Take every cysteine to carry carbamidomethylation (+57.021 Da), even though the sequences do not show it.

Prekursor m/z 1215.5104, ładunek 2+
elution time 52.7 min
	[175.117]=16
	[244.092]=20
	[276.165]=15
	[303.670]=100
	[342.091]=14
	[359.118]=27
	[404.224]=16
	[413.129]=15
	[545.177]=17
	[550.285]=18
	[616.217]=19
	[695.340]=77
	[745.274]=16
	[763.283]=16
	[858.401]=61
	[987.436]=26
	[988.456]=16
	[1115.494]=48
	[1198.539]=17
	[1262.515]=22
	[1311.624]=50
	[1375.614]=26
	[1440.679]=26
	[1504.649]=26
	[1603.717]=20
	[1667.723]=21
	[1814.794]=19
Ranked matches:
1. DQDADAFYELM[+15.9949]QEYGSFQTR | 0.99
Modifications: oxidation on M11; Precursor error: -2.3 ppm; Share of listed intensity explained: 79%; Bonds covered: 15 of 19; Neutral mass: 2429.006 Da; Order not fixed by the main ion series: D1-Q2, A4-D5, G15-F17
Fragment assignments:
mz,ion
695.34,y6
858.40,y7
1311.62,y11-CH4SO
1115.49,y9
359.12,b3
1504.65,y12
1375.61,y11
987.44,y8
1262.52,y10
1667.72,y13
1603.72,y13-CH4SO
244.09,b2
616.22,b6
1814.79,y14
1198.54,y10-CH4SO
545.18,b5
175.12,y1
404.22,y3
745.27,b7-H2O
763.28,b7
413.13,b4-NH3
276.17,y2
342.09,b3-NH3

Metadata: The sample under study is from Burkholderia sp. H5.7(2011). Recorded for this sample: strain: SRS-46; genome: SAMN08567954; material: cells; treatment: untreated (no uranium); dose: 0 µM uranium; time: 1 day; medium: 4 M medium with 0.04% yeast extract. Enzymatic digestion was performed using trypsin. MS used: Q Exactive.